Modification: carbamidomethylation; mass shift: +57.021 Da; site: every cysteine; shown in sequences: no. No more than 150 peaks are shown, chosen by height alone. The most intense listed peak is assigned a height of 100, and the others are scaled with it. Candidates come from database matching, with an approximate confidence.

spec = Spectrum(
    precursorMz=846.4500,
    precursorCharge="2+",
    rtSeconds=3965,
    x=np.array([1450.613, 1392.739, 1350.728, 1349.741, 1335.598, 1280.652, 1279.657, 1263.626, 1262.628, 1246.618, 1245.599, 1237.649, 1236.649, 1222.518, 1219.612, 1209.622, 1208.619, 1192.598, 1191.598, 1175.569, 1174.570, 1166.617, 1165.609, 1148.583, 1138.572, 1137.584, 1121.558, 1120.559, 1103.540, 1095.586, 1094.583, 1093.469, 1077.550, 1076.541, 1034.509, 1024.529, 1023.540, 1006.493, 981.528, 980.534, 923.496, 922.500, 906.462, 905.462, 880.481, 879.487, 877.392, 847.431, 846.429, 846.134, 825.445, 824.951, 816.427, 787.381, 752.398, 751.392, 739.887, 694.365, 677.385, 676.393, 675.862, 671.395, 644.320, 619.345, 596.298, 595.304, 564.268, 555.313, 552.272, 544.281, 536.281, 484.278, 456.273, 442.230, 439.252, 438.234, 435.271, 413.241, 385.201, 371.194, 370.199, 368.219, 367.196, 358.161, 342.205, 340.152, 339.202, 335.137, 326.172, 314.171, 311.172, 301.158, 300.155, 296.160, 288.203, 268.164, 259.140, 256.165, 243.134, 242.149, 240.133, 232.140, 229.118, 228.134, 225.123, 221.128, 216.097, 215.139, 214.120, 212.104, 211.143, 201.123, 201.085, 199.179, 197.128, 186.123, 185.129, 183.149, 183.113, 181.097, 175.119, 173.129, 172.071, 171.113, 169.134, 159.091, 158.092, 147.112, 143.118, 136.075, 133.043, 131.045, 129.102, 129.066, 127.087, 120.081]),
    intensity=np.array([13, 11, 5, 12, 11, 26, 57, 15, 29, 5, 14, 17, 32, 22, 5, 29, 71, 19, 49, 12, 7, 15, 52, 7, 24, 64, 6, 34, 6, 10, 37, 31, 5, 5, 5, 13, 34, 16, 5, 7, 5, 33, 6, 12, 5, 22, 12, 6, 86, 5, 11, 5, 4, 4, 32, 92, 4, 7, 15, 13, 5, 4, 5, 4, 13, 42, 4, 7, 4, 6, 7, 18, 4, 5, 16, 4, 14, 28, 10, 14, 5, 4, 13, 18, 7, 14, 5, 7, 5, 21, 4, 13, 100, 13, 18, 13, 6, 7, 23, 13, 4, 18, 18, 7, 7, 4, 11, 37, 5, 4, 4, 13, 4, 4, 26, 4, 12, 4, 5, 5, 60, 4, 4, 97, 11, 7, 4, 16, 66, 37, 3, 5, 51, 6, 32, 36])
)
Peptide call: AVELAANTK[+43.0058]GVCFIR
Certainty: fairly confident, 90%
Mods: carbamylation on K9; Calculated mass: 1690.8825 Da; Error: +1.8 ppm; Intensity explained: 56%; Cleavages seen: 13 of 14; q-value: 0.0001
Peak labels:
120.081,imm F
133.043,imm C(cam)
143.118,a2
158.092,y1-NH3
171.113,b2
175.119,y1
185.129,internal-LA
201.123,internal-VE-CO
215.139,internal-EL-CO
216.097,internal-NT
225.123,internal-EL-H2O
229.118,internal-VE
243.134,internal-EL
256.165,internal-LAA
288.203,y2
296.160,internal-ELA-H2O
300.155,b3
301.158,b3 isotope
314.171,internal-ELA
342.205,internal-VEL
413.241,b4
435.271,y3
484.278,b5
555.313,b6
595.304,y4
596.298,y10-NH3 2+
694.365,y5
751.392,y6
752.398,y6 isotope
905.462,y7-NH3
906.462,y7-NH3 isotope
922.500,y7
923.496,y7 isotope
1023.540,y8
1120.559,y9-NH3
1121.558,y9-NH3 isotope
1137.584,y9
1191.598,y10-NH3
1192.598,y10-NH3 isotope
1208.619,y10
1209.622,y10 isotope
1262.628,y11-NH3
1263.626,y11-NH3 isotope
1279.657,y11
1280.652,y11 isotope
1392.739,y12

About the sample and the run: Species: Dreissena polymorpha. The peptides come from proteins digested with trypsin. MS instrument: Q Exactive.